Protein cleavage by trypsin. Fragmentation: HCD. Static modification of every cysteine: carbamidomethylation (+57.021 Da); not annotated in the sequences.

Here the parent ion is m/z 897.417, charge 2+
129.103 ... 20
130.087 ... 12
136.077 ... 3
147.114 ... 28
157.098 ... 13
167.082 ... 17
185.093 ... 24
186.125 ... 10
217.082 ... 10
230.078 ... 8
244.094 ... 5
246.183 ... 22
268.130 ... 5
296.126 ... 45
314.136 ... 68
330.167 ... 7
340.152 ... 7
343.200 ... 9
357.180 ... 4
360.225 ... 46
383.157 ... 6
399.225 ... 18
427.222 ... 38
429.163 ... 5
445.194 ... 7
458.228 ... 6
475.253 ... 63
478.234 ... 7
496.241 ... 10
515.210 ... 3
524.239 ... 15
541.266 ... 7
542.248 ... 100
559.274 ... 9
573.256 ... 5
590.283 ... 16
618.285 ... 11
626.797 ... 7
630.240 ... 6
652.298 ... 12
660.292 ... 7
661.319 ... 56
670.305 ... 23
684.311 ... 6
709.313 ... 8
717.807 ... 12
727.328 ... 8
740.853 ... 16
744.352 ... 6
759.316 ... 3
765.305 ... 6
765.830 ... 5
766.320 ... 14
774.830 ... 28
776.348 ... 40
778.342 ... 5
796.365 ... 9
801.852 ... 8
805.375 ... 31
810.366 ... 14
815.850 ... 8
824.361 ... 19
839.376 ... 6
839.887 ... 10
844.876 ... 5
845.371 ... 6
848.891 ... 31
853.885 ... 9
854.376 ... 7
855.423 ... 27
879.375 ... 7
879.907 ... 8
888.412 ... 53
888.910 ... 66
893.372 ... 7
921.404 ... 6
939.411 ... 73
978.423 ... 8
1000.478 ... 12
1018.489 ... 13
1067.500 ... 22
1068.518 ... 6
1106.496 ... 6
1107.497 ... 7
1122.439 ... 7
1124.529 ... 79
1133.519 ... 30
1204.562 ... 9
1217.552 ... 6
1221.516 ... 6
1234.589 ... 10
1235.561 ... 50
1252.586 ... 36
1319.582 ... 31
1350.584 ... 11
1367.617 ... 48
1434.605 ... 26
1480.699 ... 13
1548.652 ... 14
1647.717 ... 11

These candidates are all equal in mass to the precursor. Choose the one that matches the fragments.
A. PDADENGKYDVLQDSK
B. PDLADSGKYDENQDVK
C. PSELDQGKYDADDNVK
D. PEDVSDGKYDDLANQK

C: PSELDQGKYDADDNVK.

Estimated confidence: 0.99
What each peak is:
129.103  y1-H2O
130.087  y1-NH3
136.077  imm. Y
147.114  y1
157.098  a2
167.082  b2-H2O
185.093  b2
186.125  int GK
217.082  int SE
230.078  int DN
244.094  int DQ
246.183  y2
296.126  b3-H2O
314.136  b3
330.167  int SEL
343.200  y3-NH3
357.180  int LDQ
360.225  y3
399.225  a4
427.222  b4
445.194  int SELD
458.228  y4-NH3
475.253  y4
478.234  int KYDA
524.239  b5-H2O
542.248  b5
573.256  y5-NH3
590.283  y5
618.285  y11-NH3 2+
626.797  y11 2+
652.298  b6-H2O
660.292  b12 2+
661.319  y6
670.305  b6
684.311  y12 2+
709.313  b7-H2O
717.807  b13 2+
727.328  b7
740.853  y13 2+
759.316  y7-NH3
765.830  b14-H2O 2+
766.320  b14-NH3 2+
774.830  b14 2+
776.348  y7
796.365  y14-H2O 2+
805.375  y14 2+
815.850  b15-NH3 2+
824.361  b15 2+
839.887  y15-H2O 2+
848.891  y15 2+
855.423  b8
888.412  precursor-H2O 2+
888.910  precursor-NH3 2+
921.404  y8-H2O
939.411  y8
1000.478  b9-H2O
1018.489  b9
1067.500  y9
1107.497  y10-NH3
1124.529  y10
1133.519  b10
1204.562  b11
1235.561  y11-NH3
1252.586  y11
1319.582  b12
1350.584  y12-NH3
1367.617  y12
1434.605  b13
1480.699  y13
1548.652  b14
1647.717  b15